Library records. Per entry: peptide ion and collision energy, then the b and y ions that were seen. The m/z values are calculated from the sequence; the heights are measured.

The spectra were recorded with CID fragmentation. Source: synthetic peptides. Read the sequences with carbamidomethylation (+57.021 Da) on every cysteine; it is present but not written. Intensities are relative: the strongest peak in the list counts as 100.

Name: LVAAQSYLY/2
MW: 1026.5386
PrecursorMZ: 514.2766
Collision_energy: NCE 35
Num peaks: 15
182.081 70 y1
213.160 2 b2
284.197 2 b3
295.165 14 y2
355.234 4 b4
458.229 9 y3
483.293 27 b5
545.261 23 y4
570.325 5 b6
673.319 4 y5
733.388 9 b7
744.356 3 y6
815.393 2 y7
846.472 100 b8
914.462 2 y8

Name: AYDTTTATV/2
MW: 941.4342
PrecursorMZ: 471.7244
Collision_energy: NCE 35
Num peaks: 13
219.134 55 y2
235.108 28 b2
290.171 35 y3
350.135 17 b3
391.219 76 y4
451.182 59 b4
492.266 57 y5
552.230 95 b5
593.314 15 y6
653.278 52 b6
708.341 17 y7
724.315 56 b7
825.362 100 b8

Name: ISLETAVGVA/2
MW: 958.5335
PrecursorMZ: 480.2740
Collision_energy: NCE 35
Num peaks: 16
189.123 3 y2
201.123 16 b2
246.145 38 y3
314.207 1 b3
345.213 34 y4
416.250 30 y5
443.250 70 b4
517.298 29 y6
544.298 8 b5
615.335 21 b6
646.341 3 y7
714.403 100 b7
759.425 5 y8
771.425 39 b8
846.457 10 y9
870.493 39 b9